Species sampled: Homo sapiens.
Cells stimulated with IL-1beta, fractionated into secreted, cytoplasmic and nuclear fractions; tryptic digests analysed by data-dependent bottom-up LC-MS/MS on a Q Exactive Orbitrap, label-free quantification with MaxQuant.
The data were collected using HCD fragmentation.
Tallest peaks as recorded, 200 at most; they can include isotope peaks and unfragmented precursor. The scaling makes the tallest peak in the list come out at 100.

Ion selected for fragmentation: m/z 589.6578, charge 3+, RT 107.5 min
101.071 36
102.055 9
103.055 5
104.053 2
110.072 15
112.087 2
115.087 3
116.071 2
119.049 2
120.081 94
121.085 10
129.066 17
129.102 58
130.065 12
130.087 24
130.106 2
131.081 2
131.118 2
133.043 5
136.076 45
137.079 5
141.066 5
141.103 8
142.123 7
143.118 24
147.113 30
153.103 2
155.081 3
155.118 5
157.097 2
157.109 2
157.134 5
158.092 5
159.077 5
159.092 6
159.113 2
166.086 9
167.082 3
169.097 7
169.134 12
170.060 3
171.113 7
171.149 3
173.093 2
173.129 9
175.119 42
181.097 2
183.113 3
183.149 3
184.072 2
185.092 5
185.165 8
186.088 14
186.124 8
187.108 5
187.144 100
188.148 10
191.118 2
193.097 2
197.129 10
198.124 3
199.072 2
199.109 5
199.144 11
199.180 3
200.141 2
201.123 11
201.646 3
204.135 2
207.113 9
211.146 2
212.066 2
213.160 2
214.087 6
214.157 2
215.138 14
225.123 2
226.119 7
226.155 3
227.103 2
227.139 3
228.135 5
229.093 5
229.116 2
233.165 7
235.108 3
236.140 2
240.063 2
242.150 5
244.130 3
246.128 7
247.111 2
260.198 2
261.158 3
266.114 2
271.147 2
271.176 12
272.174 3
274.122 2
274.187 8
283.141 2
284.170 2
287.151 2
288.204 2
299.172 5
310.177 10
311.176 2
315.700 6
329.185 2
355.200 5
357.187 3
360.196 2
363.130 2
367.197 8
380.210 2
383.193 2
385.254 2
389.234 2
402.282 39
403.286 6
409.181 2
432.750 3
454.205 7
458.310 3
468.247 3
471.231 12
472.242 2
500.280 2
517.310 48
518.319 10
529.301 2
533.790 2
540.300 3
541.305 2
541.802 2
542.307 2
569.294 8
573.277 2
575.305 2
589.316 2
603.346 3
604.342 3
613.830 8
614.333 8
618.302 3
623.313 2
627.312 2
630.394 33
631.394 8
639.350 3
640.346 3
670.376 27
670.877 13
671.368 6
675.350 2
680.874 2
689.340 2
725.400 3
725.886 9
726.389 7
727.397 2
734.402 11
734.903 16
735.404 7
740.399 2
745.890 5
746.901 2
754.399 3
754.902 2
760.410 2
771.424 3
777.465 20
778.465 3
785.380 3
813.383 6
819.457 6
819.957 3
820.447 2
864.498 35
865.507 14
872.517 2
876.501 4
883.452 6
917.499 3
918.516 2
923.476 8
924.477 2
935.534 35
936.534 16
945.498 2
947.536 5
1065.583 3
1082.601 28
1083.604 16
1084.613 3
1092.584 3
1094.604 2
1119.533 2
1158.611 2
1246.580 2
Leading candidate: KSLNNQFASFIDKVR (high)
Modified residues: none
Molecular formula: C79H127N23O23
Precursor error: +2.3 ppm
Backbone bonds with an ion: 9 of 14
Protein match: Keratin, type II cytoskeletal 1 (KRT1, P04264)
Residues: 185-199
Neutral mass: 1765.952 Da
Marked peaks: 175.119: y1 +R, 274.187: y2 +V, 402.282: y3 +K, 201.646: y3^2+, 517.310: y4 +D, 630.394: y5 +I, 315.700: y5^2+, 777.465: y6 +F, 389.234: y6^2+, 864.498: y7 +S, 432.750: y7^2+, 935.534: y8 +A, 1082.601: y9 +F, 569.294: b10^2+, 157.109: y1-H2O, 158.092: y1-NH3, 385.254: y3-NH3, 500.280: y4-NH3, 918.516: y8-NH3, 1065.583: y9-NH3, 198.124: b2-H2O, 199.109: b2-NH3, 101.071: imm(Q), 112.087: imm(R-NH3), 120.081: imm(F), 121.085: imm(F) isotope, 403.286: y3 isotope, 518.319: y4 isotope, 631.394: y5 isotope, 778.465: y6 isotope, 865.507: y7 isotope, 936.534: y8 isotope, 1083.604: y9 isotope, 1084.613: y9 2nd isotope